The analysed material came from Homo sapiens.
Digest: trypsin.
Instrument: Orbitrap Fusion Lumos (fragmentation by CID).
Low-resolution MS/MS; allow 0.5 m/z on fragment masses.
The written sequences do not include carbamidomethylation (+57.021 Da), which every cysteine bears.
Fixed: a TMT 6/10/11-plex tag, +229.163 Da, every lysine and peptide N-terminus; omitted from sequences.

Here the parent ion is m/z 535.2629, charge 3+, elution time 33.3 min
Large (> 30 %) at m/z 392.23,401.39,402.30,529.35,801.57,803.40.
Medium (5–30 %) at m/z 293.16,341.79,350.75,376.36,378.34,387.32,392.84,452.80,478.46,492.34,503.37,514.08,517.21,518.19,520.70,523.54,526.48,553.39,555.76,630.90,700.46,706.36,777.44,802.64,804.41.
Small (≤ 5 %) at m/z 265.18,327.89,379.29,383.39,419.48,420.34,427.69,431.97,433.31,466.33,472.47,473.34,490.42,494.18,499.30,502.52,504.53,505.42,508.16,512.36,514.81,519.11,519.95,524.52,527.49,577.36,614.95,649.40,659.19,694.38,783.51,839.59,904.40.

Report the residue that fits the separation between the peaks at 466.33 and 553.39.
Observed 87.06, residue mass 87.03, matched to serine (S).

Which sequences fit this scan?
HVSFTPGDDM[Oxidation]PR - confident

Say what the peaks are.
341.79 → b4-H2O 2+
401.39 → b5 2+
402.30 → y7 2+
452.80 → y8 2+
466.33 → b2
517.21 → y4-NH3 or y9-H2O 2+
526.48 → y9 2+
529.35 → p-H2O 3+
553.39 → b3
649.40 → y5
700.46 → b4
706.36 → y6
783.51 → b5-H2O
801.57 → b5
802.64 → b5 isotope
803.40 → y7
804.41 → y7 isotope
904.40 → y8